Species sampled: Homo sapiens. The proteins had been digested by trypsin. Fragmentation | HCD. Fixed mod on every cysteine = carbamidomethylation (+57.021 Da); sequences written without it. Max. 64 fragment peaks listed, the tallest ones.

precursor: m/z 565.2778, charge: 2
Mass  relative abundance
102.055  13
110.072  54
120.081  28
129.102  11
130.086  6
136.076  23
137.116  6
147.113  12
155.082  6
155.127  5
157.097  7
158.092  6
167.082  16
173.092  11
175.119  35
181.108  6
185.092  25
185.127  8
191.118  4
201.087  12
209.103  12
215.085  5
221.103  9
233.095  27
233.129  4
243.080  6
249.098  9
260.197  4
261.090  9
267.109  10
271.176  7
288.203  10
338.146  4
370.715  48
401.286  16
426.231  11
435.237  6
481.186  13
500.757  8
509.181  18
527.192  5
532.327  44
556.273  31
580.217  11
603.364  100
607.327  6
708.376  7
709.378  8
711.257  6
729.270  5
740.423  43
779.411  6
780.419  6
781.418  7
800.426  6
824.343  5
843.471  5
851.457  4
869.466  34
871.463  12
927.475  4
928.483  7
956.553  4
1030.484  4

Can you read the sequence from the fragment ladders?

The 2+ precursor ion, m/z 565.2778, has neutral mass 1128.541 Da.

y series from the C-terminal end, starting value H2O + H+ (19.018):
y1 175.119: +156.101 = R
y2 288.203: +113.084 = L/I
y3 401.286: +113.083 = L/I
y4 532.327: +131.041 = M
y5 603.364: +71.037 = A
y6 740.423: +137.059 = H
y7 869.466: +129.043 = E
Last y ion to MH+: 260.08 = maybe E + M; order not shown

Stepping through the b ions from the N-terminus, beginning from a proton (1.007):
b2 261.090: +260.083 = maybe E + M; order not shown
b4 527.192: +266.102 = maybe E + H; order not shown
b6 729.270: +202.078 = maybe A + M, or D + S, or T + T; order not shown
From the end of the b ladder to the whole peptide (MH+, less water): 382.27 = a gap (residues unknown)

Partial sequence: <260.083>EHAMLLR. Mass does not tell L from I, so L stands for either.

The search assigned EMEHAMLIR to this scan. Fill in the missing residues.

260.083: EM, 260.083 by calculation
Total: 1128.542 Da calculated, 1128.541 Da from the precursor.

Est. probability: 0.99
Annotated peaks: {"y1": 175.12, "y2": 288.20, "y3": 401.29, "y4": 532.33, "y5": 603.36, "y6": 740.42, "y6++": 370.72, "y7": 869.47, "y7++": 435.24, "y8++": 500.76, "b2": 261.09, "b4": 527.19, "b6": 729.27, "y1-NH3": 158.09, "y2-NH3": 271.18, "y7-H2O": 851.46, "y7-H2O++": 426.23, "b2-H2O": 243.08, "b4-H2O": 509.18, "b5-H2O": 580.22, "b6-H2O": 711.26, "b7-H2O": 824.34, "a1": 102.06, "a2": 233.10, "prec-H2O++": 556.27, "internal HA-CO": 181.11, "internal HA": 209.10, "internal EH-H2O": 249.10, "internal EH": 267.11, "internal EHA": 338.15, "imm H": 110.07}